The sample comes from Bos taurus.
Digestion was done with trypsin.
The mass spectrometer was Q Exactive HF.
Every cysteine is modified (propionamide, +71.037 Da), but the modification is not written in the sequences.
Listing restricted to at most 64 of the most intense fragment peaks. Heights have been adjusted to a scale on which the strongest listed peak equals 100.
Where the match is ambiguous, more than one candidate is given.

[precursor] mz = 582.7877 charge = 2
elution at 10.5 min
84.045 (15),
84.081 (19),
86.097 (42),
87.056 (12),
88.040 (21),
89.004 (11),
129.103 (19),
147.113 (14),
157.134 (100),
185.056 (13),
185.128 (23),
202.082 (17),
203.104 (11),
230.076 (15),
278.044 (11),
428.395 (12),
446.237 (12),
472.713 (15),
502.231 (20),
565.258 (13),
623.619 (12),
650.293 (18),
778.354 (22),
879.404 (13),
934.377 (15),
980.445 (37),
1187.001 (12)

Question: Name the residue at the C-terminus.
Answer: K = lysine.

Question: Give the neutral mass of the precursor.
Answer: First m/z − 1.00728, then × 2: 1163.561 Da.

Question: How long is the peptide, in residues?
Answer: Number of residues: 10.

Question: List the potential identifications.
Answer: AITTQNCNTK
P(correct): 99%

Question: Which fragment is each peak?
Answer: immonium Q-17 84.045, immonium K-17 84.081, immonium L/I 86.097, immonium N 87.056, y1-18 129.103, y1 147.113, a2 157.134, b2 185.128, int(TT) 203.104, y5 650.293, y6 778.354, y7 879.404, y8 980.445

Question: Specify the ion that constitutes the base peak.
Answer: Peak m/z 157.134 -> a2: the first 2 residues (AI), charge 1+, minus CO.

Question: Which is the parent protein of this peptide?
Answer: Mothers against decapentaplegic homolog 2 (SMAD2, Q1W668), residues 64 to 73.

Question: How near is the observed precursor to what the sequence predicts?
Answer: That is an error of +0.3 ppm, since the calculated m/z is 582.7875.